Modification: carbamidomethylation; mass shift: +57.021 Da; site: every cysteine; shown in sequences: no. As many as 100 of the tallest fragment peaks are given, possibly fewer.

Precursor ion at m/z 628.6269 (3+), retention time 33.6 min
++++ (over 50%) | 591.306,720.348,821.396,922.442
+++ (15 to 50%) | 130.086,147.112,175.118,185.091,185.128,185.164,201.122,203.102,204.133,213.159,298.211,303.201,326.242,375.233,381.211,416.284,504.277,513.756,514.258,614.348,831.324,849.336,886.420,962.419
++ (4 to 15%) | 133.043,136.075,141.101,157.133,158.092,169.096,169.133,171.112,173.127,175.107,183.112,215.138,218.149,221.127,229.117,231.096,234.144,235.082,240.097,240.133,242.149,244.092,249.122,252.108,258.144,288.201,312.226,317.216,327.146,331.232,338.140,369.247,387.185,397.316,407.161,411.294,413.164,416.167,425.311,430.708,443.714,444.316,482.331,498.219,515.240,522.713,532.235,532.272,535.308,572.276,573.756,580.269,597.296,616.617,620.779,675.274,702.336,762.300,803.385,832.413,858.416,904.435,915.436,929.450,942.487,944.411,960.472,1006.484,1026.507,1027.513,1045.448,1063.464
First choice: KEEQCSSLTTESESLR
Assignment confidence: 99%
Modified residues: only the fixed ones; Elemental formula: C74H126N22O33S; Mass error: +0.5 ppm; Explained intensity: 50%; Cleavages seen: 14 of 15; Residues the ladder does not order: K1-E2
Labelled peaks: 591.306 is y(5), 821.396 is y(7), 720.348 is y(6), 922.442 is y(8), 849.336 is b(7), 175.118 is y(1), 831.324 is b(7)-H2O, 201.122 is internal-SL, 962.419 is b(8), 375.233 is y(3), 504.277 is y(4), 203.102 is internal-TT, 185.091 is b(3)-H2O 2+, 249.122 is b(4)-H2O 2+, 702.336 is y(6)-H2O, 173.127 is internal-SL-CO, 240.133 is b(2)-H2O, 231.096 is internal-TE, 133.043 is imm(C(cam)), 258.144 is b(2), 416.167 is b(7)-H2O 2+, 944.411 is b(8)-H2O, 1045.448 is b(9)-H2O, 675.274 is b(5), 175.107 is internal-TT-CO, 288.201 is y(2), 762.300 is b(6), 532.235 is b(9) 2+, 158.092 is y(1)-NH3, 387.185 is b(3), 183.112 is internal-SL-H2O, 1063.464 is b(9), 904.435 is y(8)-H2O, 803.385 is y(7)-H2O, 338.140 is b(5) 2+, 515.240 is b(4), 215.138 is internal-LT, 573.756 is b(10)-H2O 2+, 498.219 is b(4)-NH3
Likely co-fragmented peptide: EVPAEDPEIQK (2+, m/z 627.82): 147.112 is y(1), 229.117 is b(2), 614.348 is y(5), 858.416 is y(7), 929.450 is y(8), 1026.507 is y(9)

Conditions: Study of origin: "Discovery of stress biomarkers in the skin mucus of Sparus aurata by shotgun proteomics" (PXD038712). This one is from Sparus aurata. Sample conditions: material: skin mucus; treatment: hypoxia. For digestion, trypsin was used. The instrument was Q Exactive.